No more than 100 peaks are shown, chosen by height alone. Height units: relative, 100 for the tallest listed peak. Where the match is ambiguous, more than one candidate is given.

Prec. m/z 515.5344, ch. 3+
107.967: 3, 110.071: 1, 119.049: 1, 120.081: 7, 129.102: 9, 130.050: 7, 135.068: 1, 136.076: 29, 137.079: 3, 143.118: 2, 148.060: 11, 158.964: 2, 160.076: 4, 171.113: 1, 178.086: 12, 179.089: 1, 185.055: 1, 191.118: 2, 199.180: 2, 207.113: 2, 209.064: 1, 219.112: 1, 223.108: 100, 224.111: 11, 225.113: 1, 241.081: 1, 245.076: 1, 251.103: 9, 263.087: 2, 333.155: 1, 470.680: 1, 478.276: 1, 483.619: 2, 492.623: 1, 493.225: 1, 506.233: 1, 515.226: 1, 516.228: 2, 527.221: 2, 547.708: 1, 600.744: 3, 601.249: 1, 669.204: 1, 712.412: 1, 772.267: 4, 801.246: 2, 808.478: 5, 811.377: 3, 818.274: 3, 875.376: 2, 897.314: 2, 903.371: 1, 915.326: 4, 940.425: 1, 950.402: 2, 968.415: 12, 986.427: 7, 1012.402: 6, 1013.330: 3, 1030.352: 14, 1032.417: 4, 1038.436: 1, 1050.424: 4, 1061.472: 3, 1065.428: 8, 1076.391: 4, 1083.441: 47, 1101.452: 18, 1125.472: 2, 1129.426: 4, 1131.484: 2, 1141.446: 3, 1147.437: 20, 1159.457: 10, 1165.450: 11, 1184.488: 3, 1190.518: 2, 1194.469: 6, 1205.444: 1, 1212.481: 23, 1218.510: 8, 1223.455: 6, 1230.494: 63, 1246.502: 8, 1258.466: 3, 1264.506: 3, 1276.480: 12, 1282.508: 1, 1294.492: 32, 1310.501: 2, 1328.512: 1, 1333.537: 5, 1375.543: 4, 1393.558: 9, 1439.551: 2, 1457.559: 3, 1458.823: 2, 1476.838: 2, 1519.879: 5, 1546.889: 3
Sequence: SYAFNM[Oxidation]KSAVEDE, carrying a calcium ion in place of two protons (+37.947 Da) at an undetermined site
How sure: 0.90
Organism: Homo sapiens
Ions assigned: 223.108 = a2, 1230.494 = y11-CH4SO, 1294.492 = y11, 136.076 = Y immonium, 1276.480 = y11-H2O, 148.060 = y1, 224.111 = a2 13C, 1159.457 = y10-CH4SO, 1393.558 = y12-CH4SO, 251.103 = b2, 1218.510 = b11-CH4SO, 130.050 = y1-H2O, 120.081 = F immonium, 1223.455 = y10, 1333.537 = b12-CH4SO, 1076.391 = y9, 1264.506 = b11-H2O, 1457.559 = y12, 137.079 = Y immonium 13C, 263.087 = y2, 1439.551 = y12-H2O, 1205.444 = y10-H2O, 245.076 = y2-H2O, 1282.508 = b11, 333.155 = int(AFN), 669.204 = y6-H2O, 225.113 = a2 13C2

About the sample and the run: The sample derives from Homo sapiens. The study maps phosphorylation sites on recombinant human Sgk3 kinase purified from two expression hosts, insect Sf9 cells and human HEK 293T cells, to check stimulation loop, turn motif and hydrophobic motif phosphorylation. Each purified protein was digested with GluC and analysed by LC-MS/MS. Sample details: strain: HEK 293T cells (expression host); material: purified recombinant Sgk3 protein; extract: GluC digest. Digestion: Glu-C. Spectra were acquired on Q Exactive. Where isotope peaks gave a fragment's charge, it was converted to its singly charged m/z.